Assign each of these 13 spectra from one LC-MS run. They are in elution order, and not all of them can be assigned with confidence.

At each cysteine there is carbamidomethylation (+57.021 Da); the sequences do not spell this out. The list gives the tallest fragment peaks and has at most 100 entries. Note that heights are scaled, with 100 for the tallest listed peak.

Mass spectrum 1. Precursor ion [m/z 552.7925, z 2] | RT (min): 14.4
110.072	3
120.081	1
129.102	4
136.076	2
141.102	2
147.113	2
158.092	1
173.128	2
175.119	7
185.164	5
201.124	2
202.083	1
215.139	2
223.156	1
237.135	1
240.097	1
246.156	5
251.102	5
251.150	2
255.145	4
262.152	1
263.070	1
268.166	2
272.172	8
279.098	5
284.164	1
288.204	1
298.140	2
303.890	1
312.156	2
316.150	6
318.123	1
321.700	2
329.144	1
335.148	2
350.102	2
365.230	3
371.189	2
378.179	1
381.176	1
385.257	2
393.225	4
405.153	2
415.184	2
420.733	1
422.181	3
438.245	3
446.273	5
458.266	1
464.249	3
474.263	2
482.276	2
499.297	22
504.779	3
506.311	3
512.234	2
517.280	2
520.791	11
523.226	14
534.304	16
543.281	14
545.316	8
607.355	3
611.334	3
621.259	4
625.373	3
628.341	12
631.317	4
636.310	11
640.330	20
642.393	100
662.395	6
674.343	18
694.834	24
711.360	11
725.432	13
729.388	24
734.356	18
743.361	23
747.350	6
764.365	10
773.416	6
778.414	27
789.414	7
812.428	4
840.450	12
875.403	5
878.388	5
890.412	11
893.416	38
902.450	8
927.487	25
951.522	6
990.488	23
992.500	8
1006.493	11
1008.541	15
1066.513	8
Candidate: LSDM[Oxidation]PVAISR, probability 98%
Modified residues: oxidation on M4 | Elemental formula: C46H81N13O16S | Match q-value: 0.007 | Protein match: Attractin/MKLN-like beta-propeller domain-containing protein (PPAR00522_LOCUS9740, A0A7S0UVS6) | Position in protein: 154-163
Ions assigned:
m/z 175.119: y1
m/z 262.152: y2
m/z 446.273: y4
m/z 642.393: y6
m/z 321.700: y6++
m/z 201.124: b2
m/z 316.150: b3
m/z 158.092: y1-NH3
m/z 625.373: y6-NH3
m/z 725.432: y7-CH4SO
m/z 927.487: y9-CH4SO
m/z 298.140: b3-H2O
m/z 173.128: a2
m/z 520.791: parent-CH4SO++

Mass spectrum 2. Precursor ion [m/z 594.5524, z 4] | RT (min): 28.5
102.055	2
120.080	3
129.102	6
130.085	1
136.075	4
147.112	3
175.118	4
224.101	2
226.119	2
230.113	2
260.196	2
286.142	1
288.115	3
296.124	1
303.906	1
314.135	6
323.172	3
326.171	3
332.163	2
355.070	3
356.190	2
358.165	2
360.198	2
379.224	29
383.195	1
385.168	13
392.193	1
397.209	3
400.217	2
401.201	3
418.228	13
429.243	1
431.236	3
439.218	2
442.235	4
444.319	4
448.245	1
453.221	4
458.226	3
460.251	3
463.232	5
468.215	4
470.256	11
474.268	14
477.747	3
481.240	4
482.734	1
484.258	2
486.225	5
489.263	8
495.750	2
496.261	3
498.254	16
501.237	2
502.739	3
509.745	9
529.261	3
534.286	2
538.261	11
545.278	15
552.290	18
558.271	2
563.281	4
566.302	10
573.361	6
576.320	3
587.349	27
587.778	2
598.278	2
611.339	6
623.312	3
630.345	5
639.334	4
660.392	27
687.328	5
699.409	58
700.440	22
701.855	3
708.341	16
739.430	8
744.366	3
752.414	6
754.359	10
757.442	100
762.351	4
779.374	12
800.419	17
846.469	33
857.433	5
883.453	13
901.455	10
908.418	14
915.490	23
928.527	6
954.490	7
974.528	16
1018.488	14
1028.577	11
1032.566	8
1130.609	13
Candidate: KDDKEAIM[Oxidation]AIGVDSEPSEALLK, probability 90%
Modified residues: oxidation on M8 | Elemental formula: C101H171N25O38S | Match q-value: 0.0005 | Protein match: phosphoglycerate dehydrogenase (A6XGS4) | Position in protein: 152-173
Ions assigned:
m/z 147.112: y1
m/z 260.196: y2
m/z 444.319: y4
m/z 573.361: y5
m/z 660.392: y6
m/z 757.442: y7
m/z 379.224: y7++
m/z 687.328: b6
m/z 800.419: b7
m/z 1018.488: b9
m/z 509.745: b9++
m/z 701.855: b13++
m/z 129.102: y1-H2O
m/z 130.085: y1-NH3
m/z 739.430: y7-H2O
m/z 226.119: b2-H2O
m/z 598.278: b5-H2O
m/z 392.193: b7-NH3++
m/z 883.453: b8-CH4SO
m/z 954.490: b9-CH4SO
m/z 501.237: b9-NH3++
m/z 296.124: int SEP-H2O
m/z 314.135: int SEP
m/z 332.163: int AIM[Oxidation]
m/z 385.168: int PSEA
m/z 401.201: int SEAL
m/z 498.254: int PSEAL
m/z 611.339: int PSEALL
m/z 102.055: imm E

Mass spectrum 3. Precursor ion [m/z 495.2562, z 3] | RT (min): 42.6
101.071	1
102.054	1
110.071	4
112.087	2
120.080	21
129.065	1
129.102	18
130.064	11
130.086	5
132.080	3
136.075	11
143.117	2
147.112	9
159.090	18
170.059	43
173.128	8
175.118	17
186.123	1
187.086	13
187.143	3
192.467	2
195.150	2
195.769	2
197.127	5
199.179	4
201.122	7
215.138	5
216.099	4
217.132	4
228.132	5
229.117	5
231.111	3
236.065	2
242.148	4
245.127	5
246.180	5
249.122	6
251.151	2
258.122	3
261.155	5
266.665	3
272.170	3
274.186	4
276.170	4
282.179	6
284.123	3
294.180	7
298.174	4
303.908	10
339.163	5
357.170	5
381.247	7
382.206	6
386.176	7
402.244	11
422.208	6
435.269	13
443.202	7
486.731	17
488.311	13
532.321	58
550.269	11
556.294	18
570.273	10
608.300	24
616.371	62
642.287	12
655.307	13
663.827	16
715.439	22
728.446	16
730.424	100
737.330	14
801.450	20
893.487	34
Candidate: WEFKYPTPFIR, probability 95%
Modified residues: none | Elemental formula: C75H102N16O16 | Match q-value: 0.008 | Protein match: proline--tRNA ligase (PPAR00522_LOCUS13605, A0A7S0V630) | Position in protein: 199-209
Ions assigned:
m/z 175.118: y1
m/z 435.269: y3
m/z 532.321: y4
m/z 266.665: y4++
m/z 730.424: y6
m/z 893.487: y7
m/z 737.330: b5-NH3
m/z 102.054: imm E
m/z 112.087: imm R-NH3
m/z 120.080: imm F
m/z 136.075: imm Y
m/z 159.090: imm W

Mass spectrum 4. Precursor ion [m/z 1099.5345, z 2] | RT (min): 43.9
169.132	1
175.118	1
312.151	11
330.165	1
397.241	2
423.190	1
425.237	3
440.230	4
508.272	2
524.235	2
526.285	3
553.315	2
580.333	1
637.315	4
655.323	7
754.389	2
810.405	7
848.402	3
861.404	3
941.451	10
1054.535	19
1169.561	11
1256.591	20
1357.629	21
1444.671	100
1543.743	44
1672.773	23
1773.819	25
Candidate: PVDLTEVSTSDLMQEIQHR, probability 99%
Modified residues: none | Elemental formula: C92H152N26O34S | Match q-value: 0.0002 | Protein match: adenylate kinase (PPAR00522_LOCUS13274, A0A7S0V1Q0) | Position in protein: 2-20
Ions assigned:
m/z 175.118: y1
m/z 440.230: y3
m/z 553.315: y4
m/z 810.405: y6
m/z 941.451: y7
m/z 1054.535: y8
m/z 1169.561: y9
m/z 1256.591: y10
m/z 1357.629: y11
m/z 1444.671: y12
m/z 1543.743: y13
m/z 1672.773: y14
m/z 1773.819: y15
m/z 312.151: b3
m/z 425.237: b4
m/z 526.285: b5
m/z 655.323: b6
m/z 754.389: b7
m/z 508.272: b5-H2O
m/z 637.315: b6-H2O
m/z 169.132: a2
m/z 397.241: a4
m/z 330.165: int DLT

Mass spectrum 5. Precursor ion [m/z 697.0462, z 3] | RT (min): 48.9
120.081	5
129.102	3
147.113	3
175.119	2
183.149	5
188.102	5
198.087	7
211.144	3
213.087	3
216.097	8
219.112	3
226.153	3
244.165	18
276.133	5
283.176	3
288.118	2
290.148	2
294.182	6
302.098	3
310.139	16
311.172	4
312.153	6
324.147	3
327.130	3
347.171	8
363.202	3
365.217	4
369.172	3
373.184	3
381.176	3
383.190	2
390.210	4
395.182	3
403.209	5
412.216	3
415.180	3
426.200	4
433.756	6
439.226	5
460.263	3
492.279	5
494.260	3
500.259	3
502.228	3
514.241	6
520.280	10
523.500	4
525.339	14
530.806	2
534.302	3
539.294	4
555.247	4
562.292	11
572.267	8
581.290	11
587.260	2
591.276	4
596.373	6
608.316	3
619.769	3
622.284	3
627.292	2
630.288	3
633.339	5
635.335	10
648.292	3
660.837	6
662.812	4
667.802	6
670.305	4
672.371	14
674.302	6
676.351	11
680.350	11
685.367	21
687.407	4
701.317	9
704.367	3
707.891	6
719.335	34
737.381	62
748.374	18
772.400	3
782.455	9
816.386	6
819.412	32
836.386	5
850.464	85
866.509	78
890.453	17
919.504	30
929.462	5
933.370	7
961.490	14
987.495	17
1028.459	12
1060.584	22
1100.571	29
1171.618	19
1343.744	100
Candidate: NTIGAFAAPDVIHWAPALPK, probability 90%
Modified residues: none | Elemental formula: C99H149N25O25 | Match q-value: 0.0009
Ions assigned:
m/z 147.113: y1
m/z 244.165: y2
m/z 525.339: y5
m/z 596.373: y6
m/z 782.455: y7
m/z 460.263: y8++
m/z 1343.744: y12
m/z 672.371: y12++
m/z 707.891: y13++
m/z 216.097: b2
m/z 129.102: y1-H2O
m/z 226.153: y2-H2O
m/z 198.087: b2-H2O
m/z 311.172: b3-H2O
m/z 312.153: b3-NH3
m/z 369.172: b4-NH3
m/z 439.226: b5-H2O
m/z 188.102: a2
m/z 276.133: int GAF
m/z 290.148: int AFA
m/z 347.171: int GAFA
m/z 383.190: int APDV
m/z 395.182: int HWA
m/z 748.374: int PDVIHW
m/z 120.081: imm F
Likely interfering peptide: FSGVEQAPPDPILGVSEAFK (3+), giving y2 294.182, y3 365.217, y4 494.260, y5 581.290, b7 719.335, y7 737.381, b8 816.386, y8 850.464, b10 1028.459

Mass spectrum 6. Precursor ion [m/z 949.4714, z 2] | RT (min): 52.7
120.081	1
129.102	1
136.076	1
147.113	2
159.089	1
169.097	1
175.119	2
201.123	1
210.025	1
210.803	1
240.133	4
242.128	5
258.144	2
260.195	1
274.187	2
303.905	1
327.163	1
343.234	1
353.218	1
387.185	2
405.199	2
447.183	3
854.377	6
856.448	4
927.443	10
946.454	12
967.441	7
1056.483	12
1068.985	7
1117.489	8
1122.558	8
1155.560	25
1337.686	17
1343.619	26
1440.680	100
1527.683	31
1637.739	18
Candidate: VSAISPGMVETEFFEVR, probability 99%
Modified residues: none | Elemental formula: C85H132N20O27S | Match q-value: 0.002 | Protein match: Uncharacterized protein (PPAR00522_LOCUS13412, A0A7S0V650) | Position in protein: 312-328
Ions assigned:
m/z 175.119: y1
m/z 274.187: y2
m/z 927.443: y7
m/z 1056.483: y8
m/z 1155.560: y9
m/z 1343.619: y11
m/z 1440.680: y12
m/z 1527.683: y13
m/z 258.144: b3
m/z 169.097: b2-H2O
m/z 240.133: b3-H2O
m/z 353.218: b4-H2O
m/z 201.123: int IS
m/z 120.081: imm F

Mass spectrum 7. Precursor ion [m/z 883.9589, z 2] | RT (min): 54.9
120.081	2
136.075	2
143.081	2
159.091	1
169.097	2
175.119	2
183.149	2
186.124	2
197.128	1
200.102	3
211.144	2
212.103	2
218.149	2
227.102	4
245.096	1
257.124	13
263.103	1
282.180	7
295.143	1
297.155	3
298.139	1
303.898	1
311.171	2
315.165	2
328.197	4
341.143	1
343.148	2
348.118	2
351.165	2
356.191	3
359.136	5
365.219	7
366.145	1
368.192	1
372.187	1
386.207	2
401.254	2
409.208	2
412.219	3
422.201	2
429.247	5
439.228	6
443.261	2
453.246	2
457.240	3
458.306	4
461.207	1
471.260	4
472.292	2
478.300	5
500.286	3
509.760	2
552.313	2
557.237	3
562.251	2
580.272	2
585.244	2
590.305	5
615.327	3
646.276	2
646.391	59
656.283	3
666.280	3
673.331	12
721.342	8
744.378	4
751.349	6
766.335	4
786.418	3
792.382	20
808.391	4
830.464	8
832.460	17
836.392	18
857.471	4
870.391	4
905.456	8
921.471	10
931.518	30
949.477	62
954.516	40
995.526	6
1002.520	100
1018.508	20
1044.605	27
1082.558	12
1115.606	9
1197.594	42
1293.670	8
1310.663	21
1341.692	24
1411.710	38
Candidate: AANVTIDSYWPALFAK, probability 99%
Modified residues: none | Elemental formula: C84H123N19O23 | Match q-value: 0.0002 | Protein match: 60S acidic ribosomal protein P1 (PPAR00522_LOCUS18494, A0A7S0VDF7) | Position in protein: 58-73
Ions assigned:
m/z 218.149: y2
m/z 365.219: y3
m/z 478.300: y4
m/z 646.391: y6
m/z 832.460: y7
m/z 995.526: y8
m/z 1082.558: y9
m/z 1197.594: y10
m/z 1310.663: y11
m/z 1411.710: y12
m/z 143.081: b2
m/z 257.124: b3
m/z 356.191: b4
m/z 457.240: b5
m/z 590.305: y10-H2O++
m/z 1293.670: y11-NH3
m/z 439.228: b5-H2O
m/z 552.313: b6-H2O
m/z 328.197: a4
m/z 429.247: a5
m/z 282.180: int PAL
m/z 297.155: int NVT-H2O
m/z 315.165: int NVT
m/z 500.286: int PALFA
m/z 120.081: imm F
m/z 136.075: imm Y
m/z 159.091: imm W
Likely interfering peptide: KGDAVAMYLPMNPELPIAM[Oxidation]LACAR (3+), giving y1 175.119, b2 186.124, b4 372.187, b7 673.331, b8 836.392, b9 949.477, y9 1018.508

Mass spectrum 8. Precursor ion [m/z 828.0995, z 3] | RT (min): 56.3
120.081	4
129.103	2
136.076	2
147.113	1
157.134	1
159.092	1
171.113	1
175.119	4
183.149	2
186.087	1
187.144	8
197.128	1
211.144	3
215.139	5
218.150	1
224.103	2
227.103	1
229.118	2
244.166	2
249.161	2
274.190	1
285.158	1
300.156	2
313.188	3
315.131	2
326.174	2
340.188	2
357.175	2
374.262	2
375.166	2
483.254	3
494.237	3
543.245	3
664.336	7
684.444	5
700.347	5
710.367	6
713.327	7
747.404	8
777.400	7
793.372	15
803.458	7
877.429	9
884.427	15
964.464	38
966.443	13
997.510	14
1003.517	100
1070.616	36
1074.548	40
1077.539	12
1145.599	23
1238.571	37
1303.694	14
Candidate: LGVAEGDLEIPSGVAAPLEFNLDR, probability 90%
Modified residues: none | Elemental formula: C110H176N28O37 | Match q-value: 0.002 | Protein match: CAF17 C-terminal domain-containing protein (PPAR00522_LOCUS13783, A0A7S0V6Q6) | Position in protein: 204-227
Ions assigned:
m/z 175.119: y1
m/z 664.336: y5
m/z 793.372: y6
m/z 1003.517: y8
m/z 1074.548: y9
m/z 1145.599: y10
m/z 171.113: b2
m/z 884.427: b9
m/z 997.510: b10
m/z 183.149: int IP-CO
m/z 211.144: int IP
m/z 229.118: int DL
m/z 357.175: int GVAE
m/z 483.254: int PSGVAA
m/z 120.081: imm F

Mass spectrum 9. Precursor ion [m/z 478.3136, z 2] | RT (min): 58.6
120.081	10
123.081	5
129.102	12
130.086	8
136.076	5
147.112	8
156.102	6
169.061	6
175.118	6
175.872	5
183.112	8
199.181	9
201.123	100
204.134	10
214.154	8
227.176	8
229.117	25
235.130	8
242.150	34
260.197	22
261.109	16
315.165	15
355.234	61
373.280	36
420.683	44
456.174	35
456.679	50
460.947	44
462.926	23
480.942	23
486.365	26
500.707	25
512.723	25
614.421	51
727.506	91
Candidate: DLLQILLK, probability 99%
Modified residues: none | Elemental formula: C45H82N10O12 | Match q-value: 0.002 | Protein match: Translocation protein SEC62 (PPAR00522_LOCUS10353, A0A7S0YFT9) | Position in protein: 78-85
Ions assigned:
m/z 147.112: y1
m/z 260.197: y2
m/z 373.280: y3
m/z 486.365: y4
m/z 614.421: y5
m/z 727.506: y6
m/z 229.117: b2
m/z 129.102: y1-H2O
m/z 130.086: y1-NH3
m/z 201.123: a2
m/z 199.181: int LL-CO
m/z 214.154: int LQ-CO
m/z 227.176: int LL
m/z 242.150: int LQ
m/z 355.234: int LLQ

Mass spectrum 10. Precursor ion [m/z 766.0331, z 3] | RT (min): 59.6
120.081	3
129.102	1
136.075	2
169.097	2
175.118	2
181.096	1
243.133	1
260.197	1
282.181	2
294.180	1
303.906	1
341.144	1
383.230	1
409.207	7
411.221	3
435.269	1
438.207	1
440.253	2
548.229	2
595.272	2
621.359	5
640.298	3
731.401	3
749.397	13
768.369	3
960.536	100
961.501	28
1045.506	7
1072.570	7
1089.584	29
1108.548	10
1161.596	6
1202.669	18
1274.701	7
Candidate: YQPPVDWSSQFPDQWIFR, probability 90%
Modified residues: none | Elemental formula: C110H146N26O29 | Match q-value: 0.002 | Protein match: PI31 proteasome regulator N-terminal domain-containing protein (PPAR00522_LOCUS721, A0A7S0Y9I7) | Position in protein: 55-72
Ions assigned:
m/z 175.118: y1
m/z 435.269: y3
m/z 621.359: y4
m/z 749.397: y5
m/z 961.501: y7
m/z 1108.548: y8
m/z 294.180: int PPV
m/z 341.144: int PDQ
m/z 409.207: int PPVD
m/z 120.081: imm F
m/z 136.075: imm Y

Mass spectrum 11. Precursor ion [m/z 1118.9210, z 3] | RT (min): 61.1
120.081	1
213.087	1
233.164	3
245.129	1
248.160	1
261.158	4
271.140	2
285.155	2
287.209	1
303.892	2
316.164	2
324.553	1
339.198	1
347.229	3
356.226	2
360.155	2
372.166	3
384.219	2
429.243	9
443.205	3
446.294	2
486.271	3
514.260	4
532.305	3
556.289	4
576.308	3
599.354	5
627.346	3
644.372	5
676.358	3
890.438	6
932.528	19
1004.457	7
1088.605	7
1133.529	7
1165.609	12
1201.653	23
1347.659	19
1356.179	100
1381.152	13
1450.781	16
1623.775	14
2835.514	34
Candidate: IFVGNLPFATTDEELKETFNGVGGLTSAVVTK, probability 60%
Ions assigned:
m/z 248.160: y2
m/z 347.229: y3
m/z 446.294: y4
m/z 932.528: y10
m/z 1450.781: y15
m/z 1356.179: y26++
m/z 261.158: b2
m/z 644.372: b6
m/z 1347.659: y26-NH3++
m/z 514.260: b5-NH3
m/z 627.346: b6-NH3
m/z 233.164: a2
m/z 245.129: int PF
m/z 271.140: int VGN
m/z 285.155: int GNL
m/z 316.164: int PFA
m/z 384.219: int VGNL
m/z 429.243: int LPFA
m/z 120.081: imm F

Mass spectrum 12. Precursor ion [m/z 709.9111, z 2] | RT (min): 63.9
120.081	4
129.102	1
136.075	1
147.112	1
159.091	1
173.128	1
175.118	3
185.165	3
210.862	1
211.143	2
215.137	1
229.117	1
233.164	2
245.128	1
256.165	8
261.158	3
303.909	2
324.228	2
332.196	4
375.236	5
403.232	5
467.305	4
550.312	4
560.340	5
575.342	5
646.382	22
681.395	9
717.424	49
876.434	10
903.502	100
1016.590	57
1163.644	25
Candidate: KYQKNAVALLDR, probability 30%
Ions assigned:
m/z 175.118: y1
m/z 403.232: y3
m/z 903.502: b8
m/z 1016.590: b9
m/z 229.117: int LD
m/z 136.075: imm Y

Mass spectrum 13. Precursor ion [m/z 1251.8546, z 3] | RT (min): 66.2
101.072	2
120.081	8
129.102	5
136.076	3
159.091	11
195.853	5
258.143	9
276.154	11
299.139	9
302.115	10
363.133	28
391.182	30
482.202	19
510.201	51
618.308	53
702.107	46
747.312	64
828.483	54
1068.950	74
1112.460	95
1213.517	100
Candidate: M[Oxidation]SQFIQNEDNFFTDWEESFETFEAM[Oxidation]NLDEK, probability 60%
Ions assigned:
m/z 276.154: y2
m/z 391.182: y3
m/z 618.308: y5
m/z 363.133: b3
m/z 510.201: b4
m/z 129.102: y1-H2O
m/z 258.143: y2-H2O
m/z 482.202: a4
m/z 302.115: int DW
m/z 101.072: imm Q
m/z 120.081: imm F
m/z 159.091: imm W

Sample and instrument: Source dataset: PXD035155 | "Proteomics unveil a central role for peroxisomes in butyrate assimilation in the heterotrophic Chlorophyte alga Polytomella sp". Species sampled: Polytomella sp. SAG 198.80. Recorded for this sample: strain: SAG 198.80; material: cells; medium: HAP medium with acetate (1 gC/L); time: exponential growth phase. Digestion of the proteins employed trypsin. MS used: Q Exactive HF.